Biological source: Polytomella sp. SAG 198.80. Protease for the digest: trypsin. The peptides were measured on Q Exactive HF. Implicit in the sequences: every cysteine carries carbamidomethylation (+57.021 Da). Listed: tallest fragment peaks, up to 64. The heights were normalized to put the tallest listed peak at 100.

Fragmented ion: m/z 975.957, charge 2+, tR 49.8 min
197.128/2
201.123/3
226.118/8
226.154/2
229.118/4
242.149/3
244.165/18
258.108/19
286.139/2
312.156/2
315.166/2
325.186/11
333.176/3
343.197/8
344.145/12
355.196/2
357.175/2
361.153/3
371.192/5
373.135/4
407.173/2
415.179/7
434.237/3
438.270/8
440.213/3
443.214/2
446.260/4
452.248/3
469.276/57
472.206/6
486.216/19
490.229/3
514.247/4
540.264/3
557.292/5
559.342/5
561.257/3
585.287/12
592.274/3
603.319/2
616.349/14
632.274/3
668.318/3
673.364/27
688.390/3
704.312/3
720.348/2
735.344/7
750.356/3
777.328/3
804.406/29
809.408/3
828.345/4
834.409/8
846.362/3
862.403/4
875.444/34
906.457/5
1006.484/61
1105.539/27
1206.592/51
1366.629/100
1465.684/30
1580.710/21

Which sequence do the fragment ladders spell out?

In neutral form, the 2+ precursor at m/z 975.957 has a mass of 1949.899 Da.

y ions, from the C-terminus, starting at water plus a proton (19.018):
y2 244.165: +225.147 = a gap that may be K + P (this step gives no order)
y4 469.276: +225.111 = a gap that may be P + Q (this step gives no order)
y5 616.349: +147.073 = F
y6 673.364: +57.015 = G
y7 804.406: +131.042 = M
y8 875.444: +71.038 = A
y9 1006.484: +131.040 = M
y11 1206.592: +200.108 = a gap that may be L/I + S, or T + V (this step gives no order)
y12 1366.629: +160.037 = C(+57.02)
Beyond the last y ion, up to the whole peptide (MH+): 584.28 = a gap (residues unknown)

Start at 1.007 (a proton) and follow the b series from the N-terminus:
b ion 258.108: +257.101 = a gap that may be A + W, or C(+57.02) + P, or E + Q (this step gives no order)
b ion 371.192: +113.084 = L/I
b ion 486.216: +115.024 = D
b ion 585.287: +99.071 = V
b ion 846.362: +261.075 = a gap that may be C(+57.02) + T, or M(+15.99) + N (this step gives no order)

The complement of y 1206.592 lies 101.04 from b 846.362: T
The complement of y 1006.484 lies 99.07 from b 846.362: V

Reading, N- to C-terminus: (257.101 Da)LDVCTVMAMGF(225.111 Da)(225.147 Da) (unresolved stretches are given as masses). L stands for leucine or isoleucine, which have the same mass.

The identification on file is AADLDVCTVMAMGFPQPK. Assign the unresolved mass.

257.101 Da is AAD, whose residues add up to 257.101.
225.111 Da is PQ, whose residues add up to 225.111.
225.147 Da is PK, whose residues add up to 225.148.
Total: 1949.905 Da calculated, 1949.899 Da from the precursor.

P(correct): 99%
Ion assignments: 1366.629 -> y12, 1006.484 -> y9, 469.276 -> y4, 1206.592 -> y11, 875.444 -> y8, 804.406 -> y7, 673.364 -> y6, 486.216 -> b5, 258.108 -> b3, 244.165 -> y2, 616.349 -> y5, 585.287 -> b6, 344.145 -> internal-DLD, 343.197 -> a4, 226.118 -> internal-PQ, 415.179 -> internal-ADLD, 371.192 -> b4, 557.292 -> a6, 229.118 -> internal-DL, 846.362 -> b8, 201.123 -> internal-TV, 361.153 -> internal-VCT, 452.248 -> y4-17, 443.214 -> internal-DLDV, 226.154 -> y2-18, 407.173 -> internal-AMGF, 355.196 -> y3-17